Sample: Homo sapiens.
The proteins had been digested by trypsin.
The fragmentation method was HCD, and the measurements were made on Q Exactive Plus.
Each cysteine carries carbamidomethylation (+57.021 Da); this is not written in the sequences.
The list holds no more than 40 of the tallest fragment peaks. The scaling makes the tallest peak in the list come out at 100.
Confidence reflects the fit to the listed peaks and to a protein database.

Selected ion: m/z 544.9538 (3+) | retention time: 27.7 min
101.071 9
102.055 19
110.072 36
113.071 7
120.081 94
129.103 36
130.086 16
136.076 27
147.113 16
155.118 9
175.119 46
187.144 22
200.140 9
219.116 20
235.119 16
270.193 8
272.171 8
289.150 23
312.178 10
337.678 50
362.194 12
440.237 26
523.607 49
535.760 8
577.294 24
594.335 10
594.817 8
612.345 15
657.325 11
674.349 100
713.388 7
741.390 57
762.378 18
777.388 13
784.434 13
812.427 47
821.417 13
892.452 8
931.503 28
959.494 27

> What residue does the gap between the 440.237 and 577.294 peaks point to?
The spacing of 137.057 matches histidine (H), whose residue mass is 137.059.

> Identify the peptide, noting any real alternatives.
1) RIPGSTEAFPHQHR, probability 99%

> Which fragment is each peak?
101.071: immonium Q; 102.055: immonium E; 110.072: immonium H; 120.081: immonium F; 175.119: y1; 235.119: PH internal; 270.193: b2; 289.150: y4++; 312.178: y2; 337.678: y5++; 362.194: b7-H2O++; 440.237: y3; 577.294: y4; 594.335: b6-H2O; 612.345: b6; 657.325: y5-NH3; 674.349: y5; 741.390: b7; 784.434: a8; 812.427: b8; 821.417: y6; 892.452: y7; 931.503: a9; 959.494: b9

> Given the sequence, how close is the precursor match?
Computed m/z 544.9500, giving +7.0 ppm error.

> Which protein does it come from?
Paired amphipathic helix protein Sin3a (SIN3A, Q96ST3), residues 19 to 32.

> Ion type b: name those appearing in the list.
b2, b6, b7, b8 and b9.

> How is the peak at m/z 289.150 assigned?
For m/z 289.150, the assignment is y4++: the last 4 residues (HQHR), charge 2+.